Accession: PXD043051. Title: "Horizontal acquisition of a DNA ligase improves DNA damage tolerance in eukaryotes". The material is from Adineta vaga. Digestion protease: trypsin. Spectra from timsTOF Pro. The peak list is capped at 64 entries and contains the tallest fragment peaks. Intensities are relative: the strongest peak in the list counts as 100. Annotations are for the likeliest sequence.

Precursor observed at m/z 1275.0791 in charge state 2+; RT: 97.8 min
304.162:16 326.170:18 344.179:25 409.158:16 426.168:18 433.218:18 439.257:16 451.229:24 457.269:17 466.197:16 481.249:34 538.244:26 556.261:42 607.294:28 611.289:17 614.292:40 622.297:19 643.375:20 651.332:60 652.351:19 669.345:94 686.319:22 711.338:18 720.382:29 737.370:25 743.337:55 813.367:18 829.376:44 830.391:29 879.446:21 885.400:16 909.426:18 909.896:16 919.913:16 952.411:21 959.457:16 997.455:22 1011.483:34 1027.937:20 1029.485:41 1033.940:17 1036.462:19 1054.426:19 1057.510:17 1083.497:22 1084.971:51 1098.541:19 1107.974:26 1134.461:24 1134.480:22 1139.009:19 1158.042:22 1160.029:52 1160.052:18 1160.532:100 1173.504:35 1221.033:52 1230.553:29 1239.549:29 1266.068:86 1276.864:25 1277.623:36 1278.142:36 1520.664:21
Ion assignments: {"y2 +ER": 304.16, "y3 +F": 451.23, "y4 +Y": 614.29, "y5 +E": 743.34, "y8 +DEF": 1134.48, "y12": 1520.66, "y16++": 997.46, "y19++ +PDL": 1160.03, "b5": 556.26, "b6 +L": 669.35, "b7 +C[Carbamidomethyl]": 829.38, "b9 +SL": 1029.49, "y3-H2O": 433.22, "b5-H2O": 538.24, "b6-H2O": 651.33, "b9-H2O": 1011.48, "prec-H2O++": 1266.07, "internal PDL": 326.17, "internal PDLL": 439.26, "internal PDLLC[Carbamidomethyl]S": 686.32, "y19++ M+1": 1160.53}
Best match: ETPDLLC[Carbamidomethyl]SLGEVTDEFEYFER (firm, 99%)
PTMs: carbamidomethylation on C7
Precursor error: +4.7 ppm
Matched intensity: 46%
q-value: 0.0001
Precursor neutral mass: 2548.144 Da